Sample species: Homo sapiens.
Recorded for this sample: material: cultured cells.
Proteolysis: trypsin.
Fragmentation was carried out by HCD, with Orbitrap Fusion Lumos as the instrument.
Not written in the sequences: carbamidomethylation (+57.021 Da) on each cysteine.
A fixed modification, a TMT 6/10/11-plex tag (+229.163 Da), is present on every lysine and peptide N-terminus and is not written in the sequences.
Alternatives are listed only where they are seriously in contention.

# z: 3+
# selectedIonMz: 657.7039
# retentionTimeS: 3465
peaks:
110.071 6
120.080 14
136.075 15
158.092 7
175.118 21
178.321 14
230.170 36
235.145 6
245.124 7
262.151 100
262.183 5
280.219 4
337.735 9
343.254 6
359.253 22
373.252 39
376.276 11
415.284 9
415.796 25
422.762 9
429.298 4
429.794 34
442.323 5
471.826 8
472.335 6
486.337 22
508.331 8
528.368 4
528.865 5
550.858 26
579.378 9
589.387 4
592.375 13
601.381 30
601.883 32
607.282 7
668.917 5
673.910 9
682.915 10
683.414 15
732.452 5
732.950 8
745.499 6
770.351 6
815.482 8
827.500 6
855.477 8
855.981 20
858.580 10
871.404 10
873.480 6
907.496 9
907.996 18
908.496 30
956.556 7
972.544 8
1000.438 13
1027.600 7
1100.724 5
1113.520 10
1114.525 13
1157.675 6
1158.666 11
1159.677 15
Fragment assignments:
175.118,y1 +R
262.151,y2 +S
607.282,y5 +VMD
770.351,y6 +Y
871.404,y7 +T
1000.438,y8 +E
1113.520,y9 +I
337.735,b2^2 +KS
745.499,b3 +A
373.252,b3^2
858.580,b4 +I
429.794,b4^2
486.337,b5^2 +I
1100.724,b6 +E
550.858,b6^2
601.381,b7^2 +T
682.915,b8^2 +Y
732.452,b9^2 +V
855.477,b11^2 +MD
158.092,y1-17
245.124,y2-17
592.375,b7-18^2
673.910,b8-18^2
136.075,immonium Y
230.170,whole tag
601.883,b7^2 13C
683.414,b8^2 13C
732.950,b9^2 13C
1114.525,y9 13C
Putative IDs:
* KSAIIETYVMDSR: 99%
Formula: C81[13C]8H149N19[15N]2O26S
Theoretical neutral mass: 1970.0912 Da
Mass error: -0.7 ppm
Share of listed intensity explained: 61%
Backbone bonds with an ion: 10 of 12
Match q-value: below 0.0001
Species: Homo sapiens
Precursor neutral mass: 1970.090 Da
Residues the ladder does not order: K1-S2, M10-D11